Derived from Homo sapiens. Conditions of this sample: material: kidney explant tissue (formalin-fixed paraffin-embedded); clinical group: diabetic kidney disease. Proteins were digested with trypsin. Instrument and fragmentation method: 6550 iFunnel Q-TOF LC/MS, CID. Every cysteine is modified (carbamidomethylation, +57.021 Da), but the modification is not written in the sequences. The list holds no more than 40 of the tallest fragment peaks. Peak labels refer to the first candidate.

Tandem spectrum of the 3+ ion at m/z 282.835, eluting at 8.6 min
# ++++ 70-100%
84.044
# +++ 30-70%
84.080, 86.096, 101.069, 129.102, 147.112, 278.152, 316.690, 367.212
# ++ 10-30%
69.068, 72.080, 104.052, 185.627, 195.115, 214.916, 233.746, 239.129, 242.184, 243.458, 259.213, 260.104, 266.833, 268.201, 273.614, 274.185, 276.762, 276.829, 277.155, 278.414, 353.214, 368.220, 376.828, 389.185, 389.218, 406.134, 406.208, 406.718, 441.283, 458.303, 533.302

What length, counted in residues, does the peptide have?
7 residues in total.

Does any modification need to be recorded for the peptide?
Modifications to report: none.

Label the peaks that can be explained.
m/z 147.112: y1 +K
m/z 278.152: y2 +M
m/z 406.208: y3 +Q
m/z 239.129: y4++ +A
m/z 242.184: b2 +KL
m/z 185.627: b3++ +Q
m/z 441.283: b4 +A
m/z 129.102: y1-H2O
m/z 389.185: y3-NH3
m/z 353.214: b3-NH3
m/z 276.829: p-H2O+++
m/z 277.155: p-NH3+++
m/z 84.044: immonium Q-NH3
m/z 84.080: immonium K-NH3
m/z 86.096: immonium L/I
m/z 101.069: immonium Q
m/z 104.052: immonium M

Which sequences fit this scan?
KLQAQMK (near certain, 99%)

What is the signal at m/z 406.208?
The signal at m/z 406.208 corresponds to y3, namely the last 3 residues (QMK), charge 1+.

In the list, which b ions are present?
b2, b3 and b4.

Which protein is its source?
Myosin-10 (MYH10, P35580), residues 1649 to 1655 (shared; other genes: 2).

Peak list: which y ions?
y1, y2, y3 and y4.